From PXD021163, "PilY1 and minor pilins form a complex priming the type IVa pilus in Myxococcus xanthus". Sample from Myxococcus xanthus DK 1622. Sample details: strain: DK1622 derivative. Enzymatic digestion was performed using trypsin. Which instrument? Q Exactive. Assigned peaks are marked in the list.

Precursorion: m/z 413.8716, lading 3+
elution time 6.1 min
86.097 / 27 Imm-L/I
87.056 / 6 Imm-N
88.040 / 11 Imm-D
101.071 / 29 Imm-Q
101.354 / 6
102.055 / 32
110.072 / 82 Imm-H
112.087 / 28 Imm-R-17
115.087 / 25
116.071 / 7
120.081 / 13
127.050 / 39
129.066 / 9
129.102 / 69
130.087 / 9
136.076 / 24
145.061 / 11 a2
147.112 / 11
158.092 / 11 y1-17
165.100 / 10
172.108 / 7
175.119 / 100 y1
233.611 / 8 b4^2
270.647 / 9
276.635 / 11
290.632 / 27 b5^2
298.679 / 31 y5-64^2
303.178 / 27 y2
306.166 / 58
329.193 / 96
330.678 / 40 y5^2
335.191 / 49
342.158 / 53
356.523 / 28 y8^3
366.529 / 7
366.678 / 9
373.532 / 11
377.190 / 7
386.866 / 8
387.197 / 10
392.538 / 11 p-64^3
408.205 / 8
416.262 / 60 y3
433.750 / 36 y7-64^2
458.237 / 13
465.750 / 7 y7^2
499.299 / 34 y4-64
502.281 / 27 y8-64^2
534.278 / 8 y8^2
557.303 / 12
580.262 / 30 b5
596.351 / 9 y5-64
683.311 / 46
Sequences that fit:
1) GDHRNPM(+15.99)LQR (99%)
PTMs: oxidation on M7
Elemental formula: C49H82N20O16S
Matched intensity: 51%
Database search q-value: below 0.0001